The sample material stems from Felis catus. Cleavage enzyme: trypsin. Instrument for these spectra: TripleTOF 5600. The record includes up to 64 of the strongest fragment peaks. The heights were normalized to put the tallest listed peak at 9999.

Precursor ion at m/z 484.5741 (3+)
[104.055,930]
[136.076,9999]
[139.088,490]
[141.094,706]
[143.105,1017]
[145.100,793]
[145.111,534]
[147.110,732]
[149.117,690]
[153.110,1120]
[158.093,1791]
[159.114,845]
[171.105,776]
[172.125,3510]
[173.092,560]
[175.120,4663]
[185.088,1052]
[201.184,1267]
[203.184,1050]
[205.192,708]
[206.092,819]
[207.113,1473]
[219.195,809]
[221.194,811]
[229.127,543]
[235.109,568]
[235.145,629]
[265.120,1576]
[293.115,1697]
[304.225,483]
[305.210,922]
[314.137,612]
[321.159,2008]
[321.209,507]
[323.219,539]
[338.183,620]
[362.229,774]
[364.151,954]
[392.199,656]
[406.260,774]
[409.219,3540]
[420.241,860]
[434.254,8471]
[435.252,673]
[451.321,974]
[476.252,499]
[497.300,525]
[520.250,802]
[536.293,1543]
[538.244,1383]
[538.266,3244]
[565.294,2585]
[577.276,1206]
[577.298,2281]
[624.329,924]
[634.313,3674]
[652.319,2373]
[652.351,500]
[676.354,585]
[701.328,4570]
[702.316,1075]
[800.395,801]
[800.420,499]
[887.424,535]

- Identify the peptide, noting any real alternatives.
  (itraq8)-EMSVYEAYR
Conf.: almost certain

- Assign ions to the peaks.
  175.120 y1+
338.183 y2+
409.219 y3+
538.266 y4+
701.328 y5+
800.395 y6+
887.424 y7+
434.254 b1+
565.294 b2+
652.319 b3+
158.093 y1-NH3+
321.159 y2-NH3+
392.199 y3-NH3+
520.250 y4-H2O+
634.313 b3-H2O+
406.260 a1+
624.329 a3+
207.113 AY-CO internal
235.109 AY internal
265.120 YE-CO internal
293.115 YE internal
364.151 YEA internal
104.055 imm M
136.076 imm Y
305.210 whole tag

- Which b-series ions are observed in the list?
  b1, b2 and b3.

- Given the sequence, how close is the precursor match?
  The mass error is -4.4 ppm, as the calculated m/z is 484.5762.

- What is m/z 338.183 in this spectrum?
  The ion y2+ gives the peak at m/z 338.183; it corresponds to the last 2 residues (YR), charge 1+.

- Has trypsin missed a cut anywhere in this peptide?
  No.